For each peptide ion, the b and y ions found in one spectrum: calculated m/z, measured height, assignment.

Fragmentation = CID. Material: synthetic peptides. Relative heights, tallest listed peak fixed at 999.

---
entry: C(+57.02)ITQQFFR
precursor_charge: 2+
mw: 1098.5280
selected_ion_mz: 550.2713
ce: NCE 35
mz: [175.119,274.122,322.187,375.170,413.714,469.256,470.256,503.228,597.314,631.287,725.373,778.355,826.421,925.424]
y: [30,230,160,100,40,170,60,60,180,60,170,60,999,60]
annotation: ["y1","b2","y2","b3","y6(2+)","y3","y7(2+)","b4","y4","b5","y5","b6","y6","b7"]

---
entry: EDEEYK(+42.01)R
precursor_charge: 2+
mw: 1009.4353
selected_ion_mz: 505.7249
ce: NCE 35
mz: [175.119,245.077,319.169,345.224,374.119,383.690,418.669,441.204,637.330,666.225,766.373,836.331,881.400]
y: [739,70,40,999,210,160,40,140,470,80,160,160,20]
annotation: ["y1","b2","y4(2+)","y2","b3","y5(2+)","b6(2+)","y6(2+)","y4","b5","y5","b6","y6"]

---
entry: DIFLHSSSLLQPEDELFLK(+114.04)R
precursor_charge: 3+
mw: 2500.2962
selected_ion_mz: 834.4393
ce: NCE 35
mz: [376.187,395.750,417.257,444.217,460.272,489.271,500.759,517.785,530.341,557.301,582.306,621.330,626.330,630.833,669.856,677.409,694.862,713.362,734.378,751.404,790.493,791.891,800.394,807.946,851.462,856.412,887.426,894.978,912.954,919.536,938.494,986.489,1000.510,1007.024,1034.563,1043.031,1063.566,1113.594,1137.100,1163.605,1241.652,1260.658,1388.717,1582.775]
y: [40,10,140,10,10,30,80,20,200,130,30,130,70,999,30,380,70,50,20,80,230,110,70,30,30,60,80,50,120,100,100,80,260,230,170,50,60,290,20,100,649,739,20,10]
annotation: ["b3","y5(2+)","y2","b8(2+)","y6(2+)","b4","b9(2+)","y7(2+)","y3","b10(2+)","y8(2+)","b11(2+)","b5","y9(2+)","b12(2+)","y4","y10(2+)","b6","b13(2+)","y11(2+)","y5","b14(2+)","b7","y12(2+)","y13(2+)","b15(2+)","b8","y14(2+)","b16(2+)","y6","y15(2+)","b17(2+)","b9","y16(2+)","y7","b18(2+)","y17(2+)","b10","y18(2+)","y8","b11","y9","y10","b14"]

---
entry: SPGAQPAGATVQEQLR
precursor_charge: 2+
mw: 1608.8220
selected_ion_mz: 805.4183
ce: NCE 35
mz: [313.151,416.262,441.209,545.304,585.317,609.299,649.347,673.363,713.376,737.358,761.902,772.431,873.479,937.474,944.516,1001.537,1065.532,1072.575,1169.627,1194.575,1297.686,1435.718]
y: [30,10,130,30,70,20,30,70,20,30,60,50,100,20,50,130,10,40,999,10,70,10]
annotation: ["b4","y3","b5","y4","y11(2+)","b7","y12(2+)","y5","y14(2+)","b9","y15(2+)","y6","y7","b11","y8","y9","b12","y10","y11","b13","y12","b15"]

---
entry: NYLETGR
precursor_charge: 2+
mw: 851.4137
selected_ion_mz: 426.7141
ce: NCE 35
mz: [232.140,278.114,288.161,333.188,369.693,391.198,462.231,520.240,575.315,738.378]
y: [20,460,10,100,70,250,380,50,999,10]
annotation: ["y2","b2","y5(2+)","y3","y6(2+)","b3","y4","b4","y5","y6"]

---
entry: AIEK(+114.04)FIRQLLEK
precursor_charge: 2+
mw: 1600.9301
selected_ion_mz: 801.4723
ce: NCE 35
mz: [276.155,314.171,389.239,408.734,450.287,486.785,502.324,523.821,550.814,556.309,607.356,630.382,644.890,663.898,703.377,709.412,728.420,765.954,786.483,816.461,899.567,972.562,1046.636,1100.621,1213.705,1288.774,1326.789,1417.816,1455.832]
y: [150,30,260,10,40,20,260,10,140,80,480,80,460,190,110,430,390,80,400,120,200,340,220,200,599,40,999,40,470]
annotation: ["y2","b3","y3","b6(2+)","y7(2+)","b7(2+)","y4","y8(2+)","b8(2+)","b4","b9(2+)","y5","y9(2+)","b10(2+)","b5","y10(2+)","b11(2+)","y11(2+)","y6","b6","y7","b7","y8","b8","b9","y9","b10","y10","b11"]

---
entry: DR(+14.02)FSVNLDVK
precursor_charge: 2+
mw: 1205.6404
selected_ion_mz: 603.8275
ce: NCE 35
mz: [246.181,361.208,423.727,474.292,481.241,520.251,546.314,588.335,619.320,733.363,774.436,846.447,921.504,961.474,1060.542]
y: [290,30,10,10,20,10,539,20,40,60,10,130,30,999,220]
annotation: ["y2","y3","b7(2+)","y4","b8(2+)","b4","y9(2+)","y5","b5","b6","y7","b7","y8","b8","b9"]